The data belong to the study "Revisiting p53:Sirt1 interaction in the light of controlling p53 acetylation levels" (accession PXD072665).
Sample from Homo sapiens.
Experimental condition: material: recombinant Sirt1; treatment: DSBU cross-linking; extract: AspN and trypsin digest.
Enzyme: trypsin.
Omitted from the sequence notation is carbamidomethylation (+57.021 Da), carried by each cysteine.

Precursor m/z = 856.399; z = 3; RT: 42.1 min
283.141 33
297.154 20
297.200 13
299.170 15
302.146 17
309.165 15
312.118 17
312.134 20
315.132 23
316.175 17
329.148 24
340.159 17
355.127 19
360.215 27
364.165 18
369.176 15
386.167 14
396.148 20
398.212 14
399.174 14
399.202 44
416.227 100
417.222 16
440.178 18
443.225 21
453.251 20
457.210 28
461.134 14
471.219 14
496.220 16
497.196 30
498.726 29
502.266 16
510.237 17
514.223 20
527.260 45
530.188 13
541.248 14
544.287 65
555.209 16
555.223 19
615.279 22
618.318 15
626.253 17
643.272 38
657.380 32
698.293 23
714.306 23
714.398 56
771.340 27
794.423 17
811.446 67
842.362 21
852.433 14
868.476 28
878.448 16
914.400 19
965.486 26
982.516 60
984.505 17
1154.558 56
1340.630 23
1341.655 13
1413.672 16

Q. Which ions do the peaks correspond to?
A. {"416.227": "y4", "544.287": "y5 +Q", "657.380": "y6 +L", "714.398": "y7 +G", "811.446": "y8 +P", "868.476": "y9 +G", "982.516": "y10 +N", "1154.558": "y12 +GD", "1340.630": "y14 +GE", "386.167": "b5", "514.223": "b6 +Q", "643.272": "b7 +E", "714.306": "b8 +A", "842.362": "b9 +Q", "398.212": "y4-H2O", "399.202": "y4-NH3", "527.260": "y5-NH3", "794.423": "y8-NH3", "965.486": "y10-NH3", "496.220": "b6-H2O", "497.196": "b6-NH3", "626.253": "b7-NH3", "615.279": "a7", "283.141": "int QGP", "299.170": "int GLQ", "315.132": "int GEQ", "329.148": "int QEA", "453.251": "int PGLQG", "457.210": "int QEAQ"}

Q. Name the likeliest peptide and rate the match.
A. AAGGEQEAQATAAAGEGDNGPGLQGPSR
Probability: 0.99
Could also be: n/a

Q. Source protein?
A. NAD-dependent protein deacetylase sirtuin-1 (SIRT1, Q96EB6), residues 85 to 112.

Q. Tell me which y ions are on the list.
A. y4, y5, y6, y7, y8, y9, y10, y12 and y14.